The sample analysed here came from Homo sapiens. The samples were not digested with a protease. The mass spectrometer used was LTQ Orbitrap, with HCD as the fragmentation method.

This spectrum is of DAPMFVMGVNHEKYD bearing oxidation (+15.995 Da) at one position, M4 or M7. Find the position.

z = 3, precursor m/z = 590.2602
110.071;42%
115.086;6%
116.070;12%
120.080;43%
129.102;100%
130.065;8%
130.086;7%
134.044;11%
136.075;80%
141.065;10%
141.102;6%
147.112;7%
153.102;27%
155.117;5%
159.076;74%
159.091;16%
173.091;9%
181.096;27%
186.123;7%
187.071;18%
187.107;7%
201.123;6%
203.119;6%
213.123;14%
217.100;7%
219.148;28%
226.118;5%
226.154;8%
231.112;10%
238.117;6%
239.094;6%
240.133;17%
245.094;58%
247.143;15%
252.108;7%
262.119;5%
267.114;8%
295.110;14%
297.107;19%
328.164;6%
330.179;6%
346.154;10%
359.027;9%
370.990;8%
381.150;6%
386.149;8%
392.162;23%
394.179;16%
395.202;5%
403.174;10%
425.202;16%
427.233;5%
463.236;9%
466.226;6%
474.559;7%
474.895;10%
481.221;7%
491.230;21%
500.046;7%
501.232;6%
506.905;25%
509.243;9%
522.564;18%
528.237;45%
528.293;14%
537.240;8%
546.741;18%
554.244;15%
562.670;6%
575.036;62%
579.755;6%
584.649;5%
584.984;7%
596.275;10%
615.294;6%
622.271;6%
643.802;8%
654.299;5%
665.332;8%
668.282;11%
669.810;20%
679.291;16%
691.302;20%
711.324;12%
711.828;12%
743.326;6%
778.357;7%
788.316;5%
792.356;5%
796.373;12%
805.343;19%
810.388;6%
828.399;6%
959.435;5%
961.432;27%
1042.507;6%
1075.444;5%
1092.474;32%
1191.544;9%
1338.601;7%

site: M4 | peptide: DAPM(+15.99)FVMGVNHEKYD. The evidence from y9 2+ at 546.741, y11 2+ at 669.810 and y9 at 1092.474 fits M4 and not M7.

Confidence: 99%
Interpreted peaks: imm(Y) = 136.075; a2 = 159.076; y13 3+ = 528.237; imm(F) = 120.080; imm(H) = 110.071; y9 = 1092.474; y8 = 961.432; PM(+15.99)F internal = 392.162; PM(+15.99)FV internal = 491.230; y11 2+ = 669.810; y5 = 691.302; y6 = 805.343; y2 = 297.107; y9 2+ = 546.741; b2 = 187.071; PM(+15.99)FVMG internal = 679.291; M(+15.99)FV internal = 394.179; y3 = 425.202; y4 = 554.244; y12-CH4SO 2+ iso1 = 711.828; y12-CH4SO 2+ = 711.324; y1 = 134.044; y6 2+ = 403.174; y10 2+ = 596.275; y5 2+ = 346.154; y10 = 1191.544; NHEK internal = 509.243; y8 2+ = 481.221; y11 = 1338.601; PM(+15.99)FVM internal = 622.271; NHE internal = 381.150; y12 2+ = 743.326; HEK internal = 395.202; y9-NH3 = 1075.444; y6-NH3 = 788.316